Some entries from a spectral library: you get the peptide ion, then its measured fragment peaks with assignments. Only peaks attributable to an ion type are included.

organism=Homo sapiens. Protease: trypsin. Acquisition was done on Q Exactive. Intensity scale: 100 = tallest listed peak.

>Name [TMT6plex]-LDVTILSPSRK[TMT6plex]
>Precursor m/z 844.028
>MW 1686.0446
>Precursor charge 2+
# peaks
230.170;100 = whole tag
315.260;14 = a1
343.255;20 = b1
376.275;31 = y1
458.281;60 = b2
557.350;7 = b3
615.396;5 = y9++
658.397;19 = b4
699.436;8 = y4-NH3
771.484;7 = b5
786.471;8 = y5-NH3
803.486;13 = y5
884.563;5 = b6
971.607;5 = b7
1130.718;5 = y8
1229.766;14 = y9
1344.802;15 = y10
Confidence in the match: 99%

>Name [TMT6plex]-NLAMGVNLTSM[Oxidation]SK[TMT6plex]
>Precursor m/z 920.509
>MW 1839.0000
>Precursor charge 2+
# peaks
200.139;4 = int. NL-CO
228.134;5 = int. NL
230.170;100 = whole tag
316.218;21 = a1
344.213;68 = b1
376.275;28 = y1
429.302;27 = a2
457.297;45 = b2
463.308;15 = y2
500.339;9 = a3
528.334;50 = b3
546.344;8 = y3-CH4SO
631.379;5 = a4
633.376;10 = y4-CH4SO
659.374;23 = b4
716.397;28 = b5
734.424;8 = y5-CH4SO
787.469;8 = a6
815.463;11 = b6
901.509;4 = a7
929.506;18 = b7
961.551;5 = y7-CH4SO
Confidence in the match: 99%